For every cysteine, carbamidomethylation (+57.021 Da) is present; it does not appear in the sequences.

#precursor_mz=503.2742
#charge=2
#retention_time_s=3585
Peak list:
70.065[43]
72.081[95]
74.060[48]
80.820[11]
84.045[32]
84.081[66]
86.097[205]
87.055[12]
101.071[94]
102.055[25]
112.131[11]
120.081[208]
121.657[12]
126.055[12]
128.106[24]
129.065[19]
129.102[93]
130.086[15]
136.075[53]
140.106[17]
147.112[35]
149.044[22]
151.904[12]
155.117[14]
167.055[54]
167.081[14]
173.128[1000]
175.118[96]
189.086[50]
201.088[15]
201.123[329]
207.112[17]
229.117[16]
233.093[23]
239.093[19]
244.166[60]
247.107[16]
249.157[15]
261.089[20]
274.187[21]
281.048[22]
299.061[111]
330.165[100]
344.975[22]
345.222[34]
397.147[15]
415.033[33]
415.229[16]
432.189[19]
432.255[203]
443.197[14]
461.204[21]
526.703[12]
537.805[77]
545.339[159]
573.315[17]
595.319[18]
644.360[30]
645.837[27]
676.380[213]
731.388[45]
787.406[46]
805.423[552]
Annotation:
y1 +R	175.118
y2 +V	274.187
y3 +A	345.222
y4 +S	432.255
y5 +I	545.339
y6 +M	676.380
y7 +E	805.423
b2 +TV	201.123
b3 +E	330.165
b4 +M	461.204
y4-17	415.229
y7-18	787.406
b4-18	443.197
a1	74.060
a2	173.128
internal VE	229.117
internal EM-28	233.093
internal EM	261.089
imm. V	72.081
imm. E-18	84.045
imm. L/I	86.097
imm. E	102.055
Call: TVEMISAVR (prob. 99%)
Mods: none; Theoretical neutral mass: 1004.5325 Da; Precursor mass error: +1.4 ppm; Backbone bonds with an ion: 7 of 8; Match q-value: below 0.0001; Protein match: 4-hydroxy-tetrahydrodipicolinate reductase (dapB, A0ABM5LYF8); Location: 171-179

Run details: The origin of the sample is Bacillus atrophaeus ATCC 9372. Conditions of this sample: strain: ATCC 9372; material: spores; extract: SDS-PAGE single band, trypsin digest. The peptides result from digestion with trypsin. These spectra were measured on Q Exactive HF.